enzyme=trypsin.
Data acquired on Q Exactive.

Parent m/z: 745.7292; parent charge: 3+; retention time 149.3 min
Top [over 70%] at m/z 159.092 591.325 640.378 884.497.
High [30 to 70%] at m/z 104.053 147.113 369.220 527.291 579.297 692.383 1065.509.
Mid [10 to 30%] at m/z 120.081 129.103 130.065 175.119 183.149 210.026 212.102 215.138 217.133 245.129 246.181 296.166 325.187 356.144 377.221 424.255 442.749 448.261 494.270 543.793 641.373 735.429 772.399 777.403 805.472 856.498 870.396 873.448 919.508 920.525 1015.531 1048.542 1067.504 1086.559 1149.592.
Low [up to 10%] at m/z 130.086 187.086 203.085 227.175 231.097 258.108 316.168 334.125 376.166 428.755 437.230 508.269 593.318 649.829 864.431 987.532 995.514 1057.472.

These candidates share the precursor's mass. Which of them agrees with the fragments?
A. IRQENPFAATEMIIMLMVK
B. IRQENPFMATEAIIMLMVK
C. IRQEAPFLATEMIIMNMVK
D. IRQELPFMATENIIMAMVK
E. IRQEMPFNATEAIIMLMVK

Candidate D. Totals of matched b and y ions: 7 for A, 7 for B, 5 for C, 21 for D and 7 for E.

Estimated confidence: 99%
Marked peaks:
y1: 147.113
y2: 246.181
y3: 377.221
y4: 448.261
y5: 579.297
y6: 692.383
y7: 805.472
y8: 919.508
y9: 1048.542
y10: 1149.592
b4: 527.291
b5: 640.378
b6^2: 369.220
b7: 884.497
b7^2: 442.749
b8: 1015.531
b8^2: 508.269
b9: 1086.559
b9^2: 543.793
b13^2: 772.399
b17^2: 995.514
y1-18: 129.103
y1-17: 130.086
b11-18^2: 649.829
a7: 856.498
int(MA): 203.085
int(PF-28): 217.133
int(II): 227.175
int(TE): 231.097
int(PF): 245.129
int(QE): 258.108
int(IMA): 316.168
int(MAM): 334.125
int(PFM): 376.166
Imm-M: 104.053
Imm-F: 120.081